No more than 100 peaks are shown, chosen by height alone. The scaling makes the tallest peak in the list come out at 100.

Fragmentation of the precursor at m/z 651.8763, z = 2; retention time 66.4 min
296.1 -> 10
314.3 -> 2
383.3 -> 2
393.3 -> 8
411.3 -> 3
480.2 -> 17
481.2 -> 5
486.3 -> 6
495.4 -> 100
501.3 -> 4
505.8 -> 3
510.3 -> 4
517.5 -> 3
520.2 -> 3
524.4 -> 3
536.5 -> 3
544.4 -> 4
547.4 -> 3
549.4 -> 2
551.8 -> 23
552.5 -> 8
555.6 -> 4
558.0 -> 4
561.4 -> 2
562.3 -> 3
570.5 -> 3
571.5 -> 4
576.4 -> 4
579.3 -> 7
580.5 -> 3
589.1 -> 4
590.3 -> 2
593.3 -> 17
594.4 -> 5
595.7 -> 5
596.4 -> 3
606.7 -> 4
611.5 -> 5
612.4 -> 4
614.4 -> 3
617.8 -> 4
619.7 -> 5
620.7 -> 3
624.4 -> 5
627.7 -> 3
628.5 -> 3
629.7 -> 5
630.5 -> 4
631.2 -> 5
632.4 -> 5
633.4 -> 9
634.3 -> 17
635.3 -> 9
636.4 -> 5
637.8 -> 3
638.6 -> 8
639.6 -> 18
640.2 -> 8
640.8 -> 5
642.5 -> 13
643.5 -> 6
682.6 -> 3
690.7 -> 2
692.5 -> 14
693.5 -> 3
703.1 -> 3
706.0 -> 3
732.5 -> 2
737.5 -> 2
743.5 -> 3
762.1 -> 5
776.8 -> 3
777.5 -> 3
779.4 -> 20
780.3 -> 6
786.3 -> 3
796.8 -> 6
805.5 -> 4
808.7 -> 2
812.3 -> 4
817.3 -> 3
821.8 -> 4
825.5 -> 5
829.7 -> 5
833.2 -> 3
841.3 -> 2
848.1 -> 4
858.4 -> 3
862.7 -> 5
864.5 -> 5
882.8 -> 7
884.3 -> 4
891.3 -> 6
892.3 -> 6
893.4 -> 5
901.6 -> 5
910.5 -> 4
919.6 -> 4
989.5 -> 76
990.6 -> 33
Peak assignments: y9^2 (495.4); y9 (989.5); y9+i (990.6); y10^2 (551.8); y7 (779.4); y4 (480.2); y5 (593.3); y6 or b7-H2O (692.5); b3-H2O (296.1); y7+i (780.3); b6 (611.5); y5+i (594.4); y4+i (481.2); b8-H2O (805.5); b5 (524.4); b4 (411.3); a4 (383.3); b3 (314.3)
ID: LSIPISVLSAM(ox)R (almost certain)
Modifications: oxidation on M11; Elemental formula: C57H103N15O17S; Calculated mass: 1301.7377 Da; Precursor error: +0.3 ppm; Share of listed intensity explained: 47%; Bond coverage: 7 of 11; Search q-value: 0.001; Protein match: Cd(2+)-exporting ATPase (copA_2, A0AB74R8D6); Residues: 348-359

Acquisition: Taxonomy: Clostridioides difficile 050-P50-2011. Digestion: trypsin. The instrument was LTQ Orbitrap Elite, and the fragmentation method was CID. Fragment masses are of low resolution, good to about 0.5 m/z.